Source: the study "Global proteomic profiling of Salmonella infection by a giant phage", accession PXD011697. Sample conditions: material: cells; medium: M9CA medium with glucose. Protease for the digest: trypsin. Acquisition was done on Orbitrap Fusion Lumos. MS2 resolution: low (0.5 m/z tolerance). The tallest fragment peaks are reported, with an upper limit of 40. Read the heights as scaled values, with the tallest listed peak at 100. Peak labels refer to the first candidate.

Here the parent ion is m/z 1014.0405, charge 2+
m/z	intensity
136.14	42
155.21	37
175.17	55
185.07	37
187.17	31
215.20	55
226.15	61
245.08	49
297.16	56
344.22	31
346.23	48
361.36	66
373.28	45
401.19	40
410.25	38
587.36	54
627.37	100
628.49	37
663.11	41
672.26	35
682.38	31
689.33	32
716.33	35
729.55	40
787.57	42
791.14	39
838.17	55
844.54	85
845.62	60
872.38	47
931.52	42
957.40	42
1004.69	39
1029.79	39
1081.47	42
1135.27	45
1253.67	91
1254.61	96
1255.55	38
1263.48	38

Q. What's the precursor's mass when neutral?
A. Mass (neutral) 2026.066 Da, computed as (m/z − 1.00728) × 2.

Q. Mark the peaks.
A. 175.17 y1 +R, 361.36 y3 +SV, 587.36 y5 +LL, 787.57 y7 +SL, 844.54 y8 +G, 957.40 y9 +L, 1253.67 y13, 627.37 y13(2+), 663.11 y14(2+) +A, 245.08 b2 +DE, 346.23 b3 +T, 845.62 y8 iso1

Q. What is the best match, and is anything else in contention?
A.
#1 DETDEIAPGAALGSLLLSVR [very strong, 99%]

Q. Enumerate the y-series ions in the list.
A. y1, y3, y5, y7, y8, y9, y13 and y14.